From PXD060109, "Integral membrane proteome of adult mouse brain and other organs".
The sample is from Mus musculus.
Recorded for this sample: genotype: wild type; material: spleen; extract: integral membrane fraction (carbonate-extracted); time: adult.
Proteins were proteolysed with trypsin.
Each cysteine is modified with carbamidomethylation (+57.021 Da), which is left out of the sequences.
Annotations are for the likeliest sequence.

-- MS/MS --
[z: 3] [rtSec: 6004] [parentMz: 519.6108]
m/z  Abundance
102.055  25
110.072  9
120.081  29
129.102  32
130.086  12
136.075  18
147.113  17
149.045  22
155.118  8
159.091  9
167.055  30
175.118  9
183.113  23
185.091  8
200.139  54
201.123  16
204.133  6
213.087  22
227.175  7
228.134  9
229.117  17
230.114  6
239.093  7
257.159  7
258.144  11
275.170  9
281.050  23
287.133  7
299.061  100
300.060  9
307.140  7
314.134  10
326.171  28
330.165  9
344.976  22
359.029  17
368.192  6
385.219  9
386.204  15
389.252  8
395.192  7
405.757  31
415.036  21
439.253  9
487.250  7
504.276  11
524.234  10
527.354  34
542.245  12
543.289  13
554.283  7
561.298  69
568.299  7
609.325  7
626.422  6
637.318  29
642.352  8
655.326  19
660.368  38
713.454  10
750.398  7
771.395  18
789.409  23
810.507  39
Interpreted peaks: 102.055 immonium E, 129.102 y1-H2O, 130.086 y1-NH3, 147.113 y1, 201.123 a2, 229.117 b2, 257.159 y2-H2O, 258.144 y2-NH3, 275.170 y2, 287.133 internal GTQ, 314.134 internal DTP, 326.171 internal PDL, 330.165 b3, 385.219 y3-H2O, 386.204 y3-NH3, 439.253 internal PDLL, 487.250 y4-NH3, 504.276 y4, 524.234 b5-H2O, 542.245 b5, 543.289 y5-H2O, 561.298 y5, 568.299 internal PDLLE, 637.318 b6-H2O, 642.352 y6-H2O, 655.326 b6, 660.368 y6, 750.398 b7-H2O, 771.395 y7-H2O, 789.409 y7
Match: LDTPDLLEVGTQQK [99%]
PTMs: none | Error: +0.8 ppm | Explained intensity: 44% | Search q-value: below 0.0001 | Protein's organism: Mus musculus | Measured neutral mass: 1555.811 Da | Order taken from the database: L1-D2, P4-D5, T11-Q12